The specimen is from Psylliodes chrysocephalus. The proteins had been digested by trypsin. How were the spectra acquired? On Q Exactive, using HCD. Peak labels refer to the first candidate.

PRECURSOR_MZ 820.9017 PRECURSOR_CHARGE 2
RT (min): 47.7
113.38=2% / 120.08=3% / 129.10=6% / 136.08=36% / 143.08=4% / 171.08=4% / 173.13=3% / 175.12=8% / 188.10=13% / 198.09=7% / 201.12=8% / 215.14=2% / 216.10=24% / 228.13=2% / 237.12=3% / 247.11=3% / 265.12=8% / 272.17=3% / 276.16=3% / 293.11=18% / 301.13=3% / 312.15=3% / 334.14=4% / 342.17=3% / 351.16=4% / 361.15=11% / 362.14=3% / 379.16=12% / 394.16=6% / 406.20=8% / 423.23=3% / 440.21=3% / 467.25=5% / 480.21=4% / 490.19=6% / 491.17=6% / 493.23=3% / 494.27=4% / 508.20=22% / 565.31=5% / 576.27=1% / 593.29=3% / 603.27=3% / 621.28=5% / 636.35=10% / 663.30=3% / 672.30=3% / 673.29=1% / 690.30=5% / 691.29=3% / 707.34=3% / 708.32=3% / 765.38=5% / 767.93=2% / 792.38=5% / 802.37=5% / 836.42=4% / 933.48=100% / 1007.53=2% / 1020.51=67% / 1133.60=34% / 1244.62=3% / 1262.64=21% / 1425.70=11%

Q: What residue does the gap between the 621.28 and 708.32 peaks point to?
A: The separation is 87.04, consistent with serine (S) at residue mass 87.03.

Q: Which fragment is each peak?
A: y1 +R at 175.12 | y2 +T at 276.16 | y3 +F at 423.23 | y4 +A at 494.27 | y5 +A at 565.31 | y6 +A at 636.35 | y7 +E at 765.38 | y8 +A at 836.42 | y9 +P at 933.48 | y9(2+) at 467.25 | y10 +S at 1020.51 | y11 +L at 1133.60 | y12 +E at 1262.64 | y13 +Y at 1425.70 | b2 +NT at 216.10 | b3 +Y at 379.16 | b4 +E at 508.20 | b5 +L at 621.28 | b6 +S at 708.32 | y12-H2O at 1244.62 | b2-H2O at 198.09 | b3-H2O at 361.15 | b3-NH3 at 362.14 | b4-H2O at 490.19 | b4-NH3 at 491.17 | b5-H2O at 603.27 | b6-H2O at 690.30 | b6-NH3 at 691.29 | a2 at 188.10 | a3 at 351.16 | a4 at 480.21 | a5 at 593.29 | AA internal at 143.08 | LS-CO internal at 173.13 | LS internal at 201.12 | TY-CO internal at 237.12 | TY-H2O internal at 247.11 | TY internal at 265.12 | YE internal at 293.11 | TYE internal at 394.16 | YEL internal at 406.20 | PAEAA internal at 440.21 | Imm-F at 120.08 | Imm-Y at 136.08

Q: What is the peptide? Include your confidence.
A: NTYELSPAEAAAFTR (near certain, 99%)